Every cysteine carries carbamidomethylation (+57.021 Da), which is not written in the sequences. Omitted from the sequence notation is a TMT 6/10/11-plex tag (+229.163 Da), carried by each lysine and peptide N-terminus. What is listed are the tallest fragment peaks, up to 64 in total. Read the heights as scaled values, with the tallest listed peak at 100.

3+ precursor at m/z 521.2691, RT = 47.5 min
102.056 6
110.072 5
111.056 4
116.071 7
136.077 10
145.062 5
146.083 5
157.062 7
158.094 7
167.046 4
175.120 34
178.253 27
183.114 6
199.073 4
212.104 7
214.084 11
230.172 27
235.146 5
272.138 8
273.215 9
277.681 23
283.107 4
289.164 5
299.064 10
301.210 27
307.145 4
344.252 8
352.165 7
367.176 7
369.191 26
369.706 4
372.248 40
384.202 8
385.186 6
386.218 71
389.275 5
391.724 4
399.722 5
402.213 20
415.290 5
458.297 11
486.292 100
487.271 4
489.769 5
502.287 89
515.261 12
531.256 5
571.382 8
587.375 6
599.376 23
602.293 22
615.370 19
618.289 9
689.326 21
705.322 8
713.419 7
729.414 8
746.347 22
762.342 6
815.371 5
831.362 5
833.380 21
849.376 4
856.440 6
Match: no confident match
Measured neutral mass: 1560.785 Da

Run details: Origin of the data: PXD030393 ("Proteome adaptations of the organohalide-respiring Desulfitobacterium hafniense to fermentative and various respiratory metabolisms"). The biological source of the sample is Desulfitobacterium hafniense DCB-2. Recorded for this sample: strain: DCB-2; material: cells; extract: OFF-Gel peptide fraction; fraction: 06. The digest was prepared with trypsin. Fragmentation by HCD; spectra measured on Orbitrap Fusion Lumos.